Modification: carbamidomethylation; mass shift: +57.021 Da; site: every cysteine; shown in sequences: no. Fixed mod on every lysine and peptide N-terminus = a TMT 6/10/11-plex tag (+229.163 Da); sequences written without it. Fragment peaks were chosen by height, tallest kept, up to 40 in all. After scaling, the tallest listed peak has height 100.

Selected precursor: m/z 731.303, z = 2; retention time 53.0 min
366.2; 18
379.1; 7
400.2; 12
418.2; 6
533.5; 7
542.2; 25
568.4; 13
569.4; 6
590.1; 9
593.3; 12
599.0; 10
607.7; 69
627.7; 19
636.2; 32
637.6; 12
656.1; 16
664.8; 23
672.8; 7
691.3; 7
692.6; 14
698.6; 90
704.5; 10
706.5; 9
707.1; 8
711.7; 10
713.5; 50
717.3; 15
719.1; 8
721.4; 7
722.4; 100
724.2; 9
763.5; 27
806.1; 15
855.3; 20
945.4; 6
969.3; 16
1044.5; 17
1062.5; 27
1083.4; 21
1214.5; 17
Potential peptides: {"FSEMMNNMGGD": 0.99}
Mods: only the fixed ones; Calculated mass: 1460.5937 Da; Matched intensity: 27%; Cleavages seen: 6 of 10; Protein: Prostaglandin E synthase 3 (PTGES3, Q15185); Organism: Homo sapiens; Observed mass: 1460.591 Da; Stretches of unproven order: F1-E3, G9-D11
Matched peaks:
366.2; 18 (?)
379.1; 7 (y4)
400.2; 12 (?)
418.2; 6 (?)
533.5; 7 (?)
542.2; 25 (?)
568.4; 13 (?)
569.4; 6 (?)
590.1; 9 (y6-NH3)
593.3; 12 (b3)
599.0; 10 (?)
607.7; 69 (?)
627.7; 19 (?)
636.2; 32 (?)
637.6; 12 (?)
656.1; 16 (?)
664.8; 23 (?)
672.8; 7 (?)
691.3; 7 (?)
692.6; 14 (?)
698.6; 90 (?)
704.5; 10 (?)
706.5; 9 (?)
707.1; 8 (?)
711.7; 10 (?)
713.5; 50 (?)
717.3; 15 (?)
719.1; 8 (?)
721.4; 7 (y7-NH3)
722.4; 100 (prec-H2O²⁺)
724.2; 9 (b4)
763.5; 27 (?)
806.1; 15 (?)
855.3; 20 (b5)
945.4; 6 (?)
969.3; 16 (b6)
1044.5; 17 (?)
1062.5; 27 (?)
1083.4; 21 (b7)
1214.5; 17 (b8)

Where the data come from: The sample was sourced from Homo sapiens. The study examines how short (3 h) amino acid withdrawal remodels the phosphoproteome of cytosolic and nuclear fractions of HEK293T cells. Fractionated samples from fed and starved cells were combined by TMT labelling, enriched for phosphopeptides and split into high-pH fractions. Nuclear/cytosolic fractionation; LysC/trypsin digestion, TMT labelling and pooling, Fe-NTA phosphopeptide enrichment, high-pH reversed-phase fractionation (6 fractions); nanoLC on Accucore150 C18, Orbitrap Fusion Lumos, SPS-MS3 TMT. Sample details: strain: HEK293T; material: cells; extract: phosphopeptide enrichment (Fe-NTA); fraction: 6. For digestion, trypsin was used. For these measurements the instrument was Orbitrap Fusion Lumos and fragmentation was done by CID. Fragments were measured at unit resolution, so match them within 0.5 m/z.